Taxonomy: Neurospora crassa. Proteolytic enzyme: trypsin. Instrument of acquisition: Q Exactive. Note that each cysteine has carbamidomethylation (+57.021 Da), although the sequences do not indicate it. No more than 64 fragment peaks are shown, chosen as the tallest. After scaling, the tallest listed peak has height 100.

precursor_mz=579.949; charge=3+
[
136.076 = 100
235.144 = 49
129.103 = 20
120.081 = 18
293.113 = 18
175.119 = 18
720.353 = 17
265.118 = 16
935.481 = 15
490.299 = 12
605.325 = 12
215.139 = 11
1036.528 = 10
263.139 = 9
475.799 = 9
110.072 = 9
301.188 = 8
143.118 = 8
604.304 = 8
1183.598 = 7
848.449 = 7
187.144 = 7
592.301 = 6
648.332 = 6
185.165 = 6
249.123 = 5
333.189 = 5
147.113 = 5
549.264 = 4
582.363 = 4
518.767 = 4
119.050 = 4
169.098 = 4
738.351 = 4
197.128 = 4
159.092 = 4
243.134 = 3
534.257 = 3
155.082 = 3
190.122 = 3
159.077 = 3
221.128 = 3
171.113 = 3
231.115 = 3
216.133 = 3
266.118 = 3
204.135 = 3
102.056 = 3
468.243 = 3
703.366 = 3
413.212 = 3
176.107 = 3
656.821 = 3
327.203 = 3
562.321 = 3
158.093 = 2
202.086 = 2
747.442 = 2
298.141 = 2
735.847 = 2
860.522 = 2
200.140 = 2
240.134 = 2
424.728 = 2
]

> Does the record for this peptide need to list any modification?
None to report.

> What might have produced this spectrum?
YVYEFTSKDDTTIR [99%]

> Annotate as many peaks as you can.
{"102.06": "imm(E)", "120.08": "imm(F)", "136.08": "imm(Y)", "158.09": "y1-NH3", "175.12": "y1", "187.14": "TI-CO internal", "197.13": "TI-H2O internal", "215.14": "TI internal", "216.13": "SK internal", "221.13": "FT-CO internal", "231.12": "FT-H2O internal", "235.14": "a2", "249.12": "FT internal", "263.14": "b2", "265.12": "YE-CO internal", "293.11": "YE internal", "424.73": "y7++", "468.24": "y8++", "490.30": "y4", "518.77": "y9++", "592.30": "y10++", "605.33": "y5", "656.82": "y11++", "720.35": "y6", "738.35": "y12++", "848.45": "y7", "935.48": "y8", "1036.53": "y9", "1183.60": "y10"}

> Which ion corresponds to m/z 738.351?
The peak at m/z 738.351 belongs to y12++, i.e. the last 12 residues (YEFTSKDDTTIR), charge 2+.

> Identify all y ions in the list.
y1, y4, y5, y6, y7, y8, y9, y10, y11 and y12.